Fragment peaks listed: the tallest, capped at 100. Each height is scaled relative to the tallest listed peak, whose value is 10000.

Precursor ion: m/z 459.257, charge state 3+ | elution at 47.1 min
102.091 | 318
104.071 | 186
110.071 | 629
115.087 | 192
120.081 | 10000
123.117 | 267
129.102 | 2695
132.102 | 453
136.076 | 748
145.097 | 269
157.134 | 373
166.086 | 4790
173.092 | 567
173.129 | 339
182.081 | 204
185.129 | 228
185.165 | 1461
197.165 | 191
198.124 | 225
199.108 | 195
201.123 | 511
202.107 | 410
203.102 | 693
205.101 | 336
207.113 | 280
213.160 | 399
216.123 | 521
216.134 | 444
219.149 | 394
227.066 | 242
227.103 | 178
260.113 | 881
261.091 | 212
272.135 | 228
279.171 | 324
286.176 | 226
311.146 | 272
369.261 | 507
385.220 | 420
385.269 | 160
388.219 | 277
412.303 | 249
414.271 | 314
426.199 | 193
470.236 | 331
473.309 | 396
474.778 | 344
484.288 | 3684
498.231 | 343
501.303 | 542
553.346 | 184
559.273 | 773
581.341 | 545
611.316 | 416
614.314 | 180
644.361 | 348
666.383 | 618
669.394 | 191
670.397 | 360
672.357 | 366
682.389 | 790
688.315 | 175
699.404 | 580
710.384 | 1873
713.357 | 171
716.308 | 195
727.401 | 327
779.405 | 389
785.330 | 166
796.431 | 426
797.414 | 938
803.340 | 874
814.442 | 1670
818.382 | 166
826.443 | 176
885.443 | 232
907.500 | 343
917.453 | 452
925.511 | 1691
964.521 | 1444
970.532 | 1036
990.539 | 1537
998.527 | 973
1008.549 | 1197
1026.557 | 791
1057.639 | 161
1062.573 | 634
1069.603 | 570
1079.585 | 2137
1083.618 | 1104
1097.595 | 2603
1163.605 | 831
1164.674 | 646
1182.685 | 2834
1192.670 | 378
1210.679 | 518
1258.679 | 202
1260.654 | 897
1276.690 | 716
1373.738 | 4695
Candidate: VIRDPESKTAIF
How sure: almost certain
Explained intensity: 57%
Backbone bonds with an ion: 11 of 11
Protein match: Histone-lysine N-methyltransferase SETDB2 (SETDB2, Q96T68)
Protein positions: 488-499
Organism: Homo sapiens
Precursor neutral mass: 1374.749 Da
Residues whose order the peaks leave open: none
Fragment ions: {"Imm-F": 120.081, "y1": 166.086, "b4": 484.288, "a11": 1182.685, "b10": 1097.595, "b10-H2O": 1079.585, "b6": 710.384, "b8": 925.511, "a2": 185.165, "b9-H2O": 1008.549, "b7": 797.414, "y10": 1163.605, "b9": 1026.557, "a6": 682.389, "y11": 1276.690, "y6": 666.383, "a10": 1069.603, "TA internal": 173.092, "b5": 581.341, "b11": 1210.679, "b3": 369.261, "SK internal": 216.134, "IRD internal": 385.220, "b2": 213.160, "b7-H2O": 779.405, "b11-H2O": 1192.670, "AI-CO internal": 157.134, "RDPE internal": 498.231, "b8-H2O": 907.500, "y2": 279.171, "KTAI internal": 414.271, "SKTA internal": 388.219, "TA-CO internal": 145.097, "AI internal": 185.129, "RD internal": 272.135, "TAI internal": 286.176, "SK-H2O internal": 198.124, "y11-H2O": 1258.679, "PE-CO internal": 199.108, "a5": 553.346, "PESKTA internal": 614.314, "PE internal": 227.103}

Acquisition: Species in the dataset: Homo sapiens and Human immunodeficiency virus 1. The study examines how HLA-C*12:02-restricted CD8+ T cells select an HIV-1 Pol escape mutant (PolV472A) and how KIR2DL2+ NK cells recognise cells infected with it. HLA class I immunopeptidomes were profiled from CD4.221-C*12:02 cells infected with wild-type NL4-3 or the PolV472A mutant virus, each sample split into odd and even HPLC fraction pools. Conditions of this sample: strain: CD4.221-C*12:02; material: B lymphoblastoid cells; treatment: HIV-1 NL4-3 PolV472A infection; genotype: virus Pol V472A mutant; time: 3 days post infection; extract: HLA class I peptides (W6/32 immunoprecipitation); fraction: even fraction pool. No enzymatic digestion preceded the measurement of these peptides. Source instrument: Q Exactive HF.